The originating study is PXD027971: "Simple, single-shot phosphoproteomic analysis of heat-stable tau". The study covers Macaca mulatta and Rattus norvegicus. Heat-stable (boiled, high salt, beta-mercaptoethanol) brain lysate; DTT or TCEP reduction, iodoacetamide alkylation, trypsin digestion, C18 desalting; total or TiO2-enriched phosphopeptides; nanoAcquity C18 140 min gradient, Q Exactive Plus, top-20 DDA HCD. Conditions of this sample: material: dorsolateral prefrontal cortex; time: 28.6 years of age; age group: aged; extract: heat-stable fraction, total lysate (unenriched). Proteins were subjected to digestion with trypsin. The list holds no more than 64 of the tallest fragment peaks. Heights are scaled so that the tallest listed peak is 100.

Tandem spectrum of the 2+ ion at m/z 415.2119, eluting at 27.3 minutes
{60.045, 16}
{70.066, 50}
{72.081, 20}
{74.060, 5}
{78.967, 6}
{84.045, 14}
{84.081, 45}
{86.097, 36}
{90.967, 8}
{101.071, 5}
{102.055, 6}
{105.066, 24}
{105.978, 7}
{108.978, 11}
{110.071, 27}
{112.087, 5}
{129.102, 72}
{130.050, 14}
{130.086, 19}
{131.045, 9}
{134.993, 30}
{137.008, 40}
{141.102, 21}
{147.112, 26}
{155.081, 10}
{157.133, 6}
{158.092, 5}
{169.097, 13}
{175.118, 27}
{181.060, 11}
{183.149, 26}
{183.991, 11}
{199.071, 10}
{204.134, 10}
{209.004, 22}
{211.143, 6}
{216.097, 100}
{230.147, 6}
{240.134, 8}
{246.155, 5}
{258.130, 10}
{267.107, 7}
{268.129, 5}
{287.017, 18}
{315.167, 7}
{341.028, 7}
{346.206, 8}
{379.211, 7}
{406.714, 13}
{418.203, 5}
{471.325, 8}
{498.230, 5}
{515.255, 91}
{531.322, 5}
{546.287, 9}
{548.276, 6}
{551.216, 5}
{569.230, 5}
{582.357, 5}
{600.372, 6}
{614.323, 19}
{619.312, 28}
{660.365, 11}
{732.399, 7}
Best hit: SQVPGGER (0.95)
Modifications: none; Formula: C33H56N12O13; Error: +0.3 ppm; Share of listed intensity explained: 36%; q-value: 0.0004; Residues the ladder does not order: S1-Q2, G5-E7
Fragment assignments: [(60.045, "a(1)"), (70.066, "immonium P"), (72.081, "immonium V"), (84.045, "immonium E-H2O"), (101.071, "immonium Q"), (102.055, "immonium E"), (112.087, "immonium R-NH3"), (158.092, "y(1)-NH3"), (175.118, "y(1)"), (199.071, "b(2)-NH3"), (216.097, "b(2)"), (258.130, "y(5)++"), (315.167, "b(3)"), (418.203, "y(4)"), (498.230, "y(5)-NH3"), (515.255, "y(5)"), (614.323, "y(6)")]